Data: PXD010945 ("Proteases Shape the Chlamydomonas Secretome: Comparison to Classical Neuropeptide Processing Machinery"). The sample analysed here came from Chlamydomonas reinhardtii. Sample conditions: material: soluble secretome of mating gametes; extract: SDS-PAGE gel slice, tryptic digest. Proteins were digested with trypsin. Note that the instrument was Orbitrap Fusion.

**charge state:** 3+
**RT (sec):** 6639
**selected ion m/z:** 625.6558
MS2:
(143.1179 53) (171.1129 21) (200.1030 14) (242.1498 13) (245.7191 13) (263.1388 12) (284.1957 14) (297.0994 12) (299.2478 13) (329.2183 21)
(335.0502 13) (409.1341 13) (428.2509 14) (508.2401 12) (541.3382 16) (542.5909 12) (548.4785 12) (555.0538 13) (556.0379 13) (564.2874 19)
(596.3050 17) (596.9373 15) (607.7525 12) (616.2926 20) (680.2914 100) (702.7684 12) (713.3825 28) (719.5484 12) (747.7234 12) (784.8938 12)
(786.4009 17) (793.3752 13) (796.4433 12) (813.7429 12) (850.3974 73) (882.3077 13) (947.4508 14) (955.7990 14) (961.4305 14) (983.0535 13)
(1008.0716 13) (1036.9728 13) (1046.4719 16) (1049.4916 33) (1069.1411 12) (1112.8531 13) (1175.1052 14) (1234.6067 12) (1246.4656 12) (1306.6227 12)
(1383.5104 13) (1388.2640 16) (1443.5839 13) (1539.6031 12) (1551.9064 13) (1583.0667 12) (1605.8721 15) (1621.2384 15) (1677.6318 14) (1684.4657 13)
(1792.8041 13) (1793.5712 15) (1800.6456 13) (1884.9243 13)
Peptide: GIIDAVSGIAQGLGDDM[Oxidation]VK (prob. 99%)
Molecular formula: C79H135N21O29S
Explained intensity: 40%
Bonds covered: 9 of 18
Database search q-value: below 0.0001
Source protein: Importin N-terminal domain-containing protein (CHLRE_01g034000v5, A0A2K3E702)
Position in protein: 772-790
Taxon: Chlamydomonas reinhardtii
Residues the ladder does not order: G1-I2, D4-V6, S7-G8, A10-Q11, G14-D15, D16-K19
Labelled peaks: 143.1179: a(2); 171.1129: b(2); 242.1498: int(GIA); 284.1957: b(3); 329.2183: y(3)-CH4SO; 508.2401: y(4); 616.2926: y(6)-CH4SO; 680.2914: y(6); 713.3825: b(8); 786.4009: y(8)-CH4SO; 793.3752: y(7); 850.3974: y(8); 961.4305: y(9)-NH3; 1049.4916: y(10); 1306.6227: y(13)